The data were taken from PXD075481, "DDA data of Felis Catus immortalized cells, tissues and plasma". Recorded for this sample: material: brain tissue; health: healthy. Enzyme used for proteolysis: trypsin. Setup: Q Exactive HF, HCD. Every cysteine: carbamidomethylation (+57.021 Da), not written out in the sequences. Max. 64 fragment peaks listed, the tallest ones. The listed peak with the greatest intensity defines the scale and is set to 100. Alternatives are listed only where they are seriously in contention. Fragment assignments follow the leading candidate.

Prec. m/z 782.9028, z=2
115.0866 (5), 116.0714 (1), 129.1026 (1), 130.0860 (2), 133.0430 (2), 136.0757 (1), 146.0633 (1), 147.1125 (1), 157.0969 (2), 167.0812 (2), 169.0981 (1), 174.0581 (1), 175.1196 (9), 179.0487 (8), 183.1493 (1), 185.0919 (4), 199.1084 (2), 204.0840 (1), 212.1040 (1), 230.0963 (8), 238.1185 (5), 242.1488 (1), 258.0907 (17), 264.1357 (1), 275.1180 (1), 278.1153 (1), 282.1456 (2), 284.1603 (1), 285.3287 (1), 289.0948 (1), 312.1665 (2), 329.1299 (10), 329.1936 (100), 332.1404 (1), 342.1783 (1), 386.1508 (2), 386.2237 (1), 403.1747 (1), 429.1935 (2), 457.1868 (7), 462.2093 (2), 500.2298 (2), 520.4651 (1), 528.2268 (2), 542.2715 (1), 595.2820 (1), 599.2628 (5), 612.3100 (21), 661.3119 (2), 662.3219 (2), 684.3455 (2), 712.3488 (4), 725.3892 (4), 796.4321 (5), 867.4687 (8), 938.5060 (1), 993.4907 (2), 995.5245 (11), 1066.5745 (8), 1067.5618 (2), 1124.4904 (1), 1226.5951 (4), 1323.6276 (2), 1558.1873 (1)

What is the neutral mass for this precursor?
From (m/z − 1.00728) × 2 we get 1563.791 Da.

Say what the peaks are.
175.12,y1
329.19,y3
612.31,y6
725.39,y7
796.43,y8
867.47,y9
938.51,y10
995.52,y11
1066.57,y12
1226.60,y13
1323.63,y14
662.32,y14^2
242.15,b3
312.17,y3-17
595.28,y6-17
169.10,internal-PA
230.10,internal-PC-28
258.09,internal-PC
289.09,internal-CAG
329.13,internal-PCA
386.15,internal-PCAG
457.19,internal-PCAGA
528.23,internal-PCAGAA
133.04,immonium C(cam)

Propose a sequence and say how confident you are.
AGLPCAGAAALPADPGR - confident

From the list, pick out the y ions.
y1, y3, y6, y7, y8, y9, y10, y11, y12, y13 and y14.

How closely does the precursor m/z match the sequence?
The error is +5.3 ppm, given a calculated m/z of 782.8987.